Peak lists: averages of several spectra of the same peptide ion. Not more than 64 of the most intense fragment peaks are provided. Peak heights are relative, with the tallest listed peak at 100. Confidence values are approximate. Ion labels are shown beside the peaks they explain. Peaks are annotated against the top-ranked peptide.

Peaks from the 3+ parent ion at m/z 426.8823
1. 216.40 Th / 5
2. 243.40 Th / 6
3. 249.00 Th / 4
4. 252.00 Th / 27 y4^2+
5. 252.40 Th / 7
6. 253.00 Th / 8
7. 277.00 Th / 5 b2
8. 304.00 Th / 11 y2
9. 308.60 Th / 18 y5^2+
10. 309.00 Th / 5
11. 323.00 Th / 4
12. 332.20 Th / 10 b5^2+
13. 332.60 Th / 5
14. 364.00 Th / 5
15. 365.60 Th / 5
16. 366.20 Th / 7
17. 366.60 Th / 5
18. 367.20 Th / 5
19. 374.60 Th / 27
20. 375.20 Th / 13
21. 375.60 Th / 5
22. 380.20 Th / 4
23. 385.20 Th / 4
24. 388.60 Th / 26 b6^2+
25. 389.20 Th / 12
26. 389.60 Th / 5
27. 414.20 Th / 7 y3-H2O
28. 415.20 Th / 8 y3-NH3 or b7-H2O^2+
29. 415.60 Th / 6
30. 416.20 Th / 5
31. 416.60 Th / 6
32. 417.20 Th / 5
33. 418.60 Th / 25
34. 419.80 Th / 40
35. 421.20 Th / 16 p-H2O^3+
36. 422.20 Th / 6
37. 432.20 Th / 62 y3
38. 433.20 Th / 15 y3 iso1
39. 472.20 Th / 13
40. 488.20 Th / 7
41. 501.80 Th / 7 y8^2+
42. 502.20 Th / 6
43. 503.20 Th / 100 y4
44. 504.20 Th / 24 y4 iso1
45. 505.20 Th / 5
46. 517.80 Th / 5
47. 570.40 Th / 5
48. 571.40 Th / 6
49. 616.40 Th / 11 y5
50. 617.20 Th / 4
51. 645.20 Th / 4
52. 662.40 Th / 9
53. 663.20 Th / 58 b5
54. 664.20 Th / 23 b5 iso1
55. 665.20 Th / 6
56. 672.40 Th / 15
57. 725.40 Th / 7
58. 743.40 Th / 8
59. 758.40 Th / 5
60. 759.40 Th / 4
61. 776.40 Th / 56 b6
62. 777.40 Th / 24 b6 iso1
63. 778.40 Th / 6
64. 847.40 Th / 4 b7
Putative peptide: YLEEQIAQER
Chance of being right: 0.99
Other possibilities: -
PTMs: none
Formula: C55H87N15O20
Calculated mass: 1277.6252 Da
Share of listed intensity explained: 59%
Backbone bonds with an ion: 5 of 9

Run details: Taxon: Danio rerio. The method of fragmentation was CID. Low-resolution MS/MS; allow 0.5 m/z on fragment masses.